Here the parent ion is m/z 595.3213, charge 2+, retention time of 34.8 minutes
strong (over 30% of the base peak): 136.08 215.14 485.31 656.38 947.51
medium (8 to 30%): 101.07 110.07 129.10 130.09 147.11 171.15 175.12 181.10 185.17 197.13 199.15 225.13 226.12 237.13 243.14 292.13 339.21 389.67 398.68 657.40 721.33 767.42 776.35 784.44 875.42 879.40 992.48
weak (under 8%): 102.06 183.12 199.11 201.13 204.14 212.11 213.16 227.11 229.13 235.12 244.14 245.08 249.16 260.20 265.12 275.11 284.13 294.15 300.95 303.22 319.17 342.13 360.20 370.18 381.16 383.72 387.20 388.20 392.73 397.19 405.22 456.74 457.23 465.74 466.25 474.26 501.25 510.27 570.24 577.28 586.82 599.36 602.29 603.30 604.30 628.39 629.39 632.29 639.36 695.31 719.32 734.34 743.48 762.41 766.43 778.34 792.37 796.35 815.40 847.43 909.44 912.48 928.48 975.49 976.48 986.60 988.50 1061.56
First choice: ELYQGNPQLK (99%)
Elemental formula: C53H84N14O17 | Calculated mass: 1188.6139 Da | Explained intensity: 53% | Cleavages seen: 7 of 9 | Precursor neutral mass: 1188.628 Da | Order not shown by the fragments: E1-L2, P7-Q8
Annotated peaks: Q immonium (101.07), a1 (102.06), y1-H2O (129.10), y1-NH3 (130.09), Y immonium (136.08), y1 (147.11), int(NP) (212.11), a2 (215.14), b2-H2O (225.13), int(PQ) (226.12), b2 (243.14), y2 (260.20), int(YQ) (292.13), int(PQL) (339.21), y7^2 (392.73), int(QGNP) (397.19), int(LYQ) (405.22), y8-NH3^2 (465.74), y8^2 (474.26), y4 (485.31), y5 (599.36), y6-NH3 (639.36), y6 (656.38), y7-NH3 (767.42), y7 (784.44), y8 (947.51)
Likely also present: VVISAPASGDM[+15.9949]K/2 at m/z 595.82, with b2 (199.15), y2 (294.15), y7 (721.33), y8 (792.37), y9 (879.40), y10 (992.48)

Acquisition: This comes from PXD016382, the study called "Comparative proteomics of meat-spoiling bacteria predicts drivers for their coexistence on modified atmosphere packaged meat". Recorded for this sample: material: bacterial cells; medium: meat simulation medium; time: exponential growth phase. The proteins had been digested by trypsin. How were the spectra acquired? On Q Exactive HF-X, using HCD.